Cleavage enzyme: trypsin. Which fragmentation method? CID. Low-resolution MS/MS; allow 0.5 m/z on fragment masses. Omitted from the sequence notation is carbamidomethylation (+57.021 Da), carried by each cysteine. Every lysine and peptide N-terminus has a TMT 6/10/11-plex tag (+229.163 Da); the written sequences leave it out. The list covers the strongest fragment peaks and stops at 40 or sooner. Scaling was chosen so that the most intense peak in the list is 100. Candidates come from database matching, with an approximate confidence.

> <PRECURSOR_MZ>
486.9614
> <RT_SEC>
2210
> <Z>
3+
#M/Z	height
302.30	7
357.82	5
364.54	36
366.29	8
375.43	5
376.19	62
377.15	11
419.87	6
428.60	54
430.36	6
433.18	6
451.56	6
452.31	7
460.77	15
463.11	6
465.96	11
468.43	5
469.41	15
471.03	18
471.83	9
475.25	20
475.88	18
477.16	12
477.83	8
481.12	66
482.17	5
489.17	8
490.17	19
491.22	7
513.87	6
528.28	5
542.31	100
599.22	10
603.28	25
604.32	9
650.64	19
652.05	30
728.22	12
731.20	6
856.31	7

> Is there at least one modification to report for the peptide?
No, none to report.

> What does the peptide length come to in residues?
8 residues long.

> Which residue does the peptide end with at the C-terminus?
Lysine (K).

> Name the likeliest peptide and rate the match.
LQQEQNLK
Chance of being right: 99%
Competing matches: none found

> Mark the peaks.
542.31 [b7²⁺]; 481.12 [prec-H2O³⁺]; 376.19 [y1]; 428.60 [b5²⁺]; 364.54 [b4²⁺]; 603.28 [y3]; 471.03 [b2]; 728.22 [b4]; 377.15 [y1 iso1]; 599.22 [b3]; 604.32 [y3 iso1]; 366.29 [y4²⁺]; 489.17 [y2]; 856.31 [b5]; 302.30 [y3²⁺]; 731.20 [y4]

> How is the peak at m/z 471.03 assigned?
m/z 471.03 is due to b2, that is, the first 2 residues (LQ), charge 1+.